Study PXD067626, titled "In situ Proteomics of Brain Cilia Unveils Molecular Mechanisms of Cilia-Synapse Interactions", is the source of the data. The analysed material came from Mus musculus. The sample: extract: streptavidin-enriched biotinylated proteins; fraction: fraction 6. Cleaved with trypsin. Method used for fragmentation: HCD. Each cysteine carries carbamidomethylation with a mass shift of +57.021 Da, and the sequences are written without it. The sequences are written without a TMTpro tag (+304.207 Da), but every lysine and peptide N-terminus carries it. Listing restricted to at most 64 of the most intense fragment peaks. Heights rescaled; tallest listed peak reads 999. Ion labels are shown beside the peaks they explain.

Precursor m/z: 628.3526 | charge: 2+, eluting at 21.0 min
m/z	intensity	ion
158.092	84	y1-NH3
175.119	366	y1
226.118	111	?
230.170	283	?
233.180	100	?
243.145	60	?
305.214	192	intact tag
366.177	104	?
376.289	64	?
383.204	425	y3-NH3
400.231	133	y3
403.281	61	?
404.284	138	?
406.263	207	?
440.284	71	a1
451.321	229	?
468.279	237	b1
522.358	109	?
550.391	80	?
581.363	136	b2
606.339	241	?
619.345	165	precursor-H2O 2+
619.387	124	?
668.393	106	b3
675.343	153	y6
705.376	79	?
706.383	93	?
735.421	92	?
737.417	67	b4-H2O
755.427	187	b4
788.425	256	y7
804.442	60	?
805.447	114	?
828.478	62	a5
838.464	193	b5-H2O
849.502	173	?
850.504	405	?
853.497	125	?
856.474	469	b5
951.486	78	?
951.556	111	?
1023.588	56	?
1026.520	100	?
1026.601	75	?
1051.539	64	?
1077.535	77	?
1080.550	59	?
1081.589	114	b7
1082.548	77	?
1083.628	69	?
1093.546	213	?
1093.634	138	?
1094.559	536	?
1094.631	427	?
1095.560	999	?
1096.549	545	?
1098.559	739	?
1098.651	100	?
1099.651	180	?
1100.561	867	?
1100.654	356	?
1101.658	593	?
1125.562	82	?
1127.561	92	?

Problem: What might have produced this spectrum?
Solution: YLSSTPQR (very high)

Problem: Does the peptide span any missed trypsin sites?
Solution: Count: 0.

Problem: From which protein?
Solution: Dolichyl-diphosphooligosaccharide--protein glycosyltransferase subunit DAD1 (Dad1, P61804), residues 16 to 23.

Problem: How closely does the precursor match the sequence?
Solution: The calculated m/z comes out at 628.3519, for an error of +1.1 ppm.

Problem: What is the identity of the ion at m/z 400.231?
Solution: Peak m/z 400.231 -> y3: the last 3 residues (PQR), charge 1+.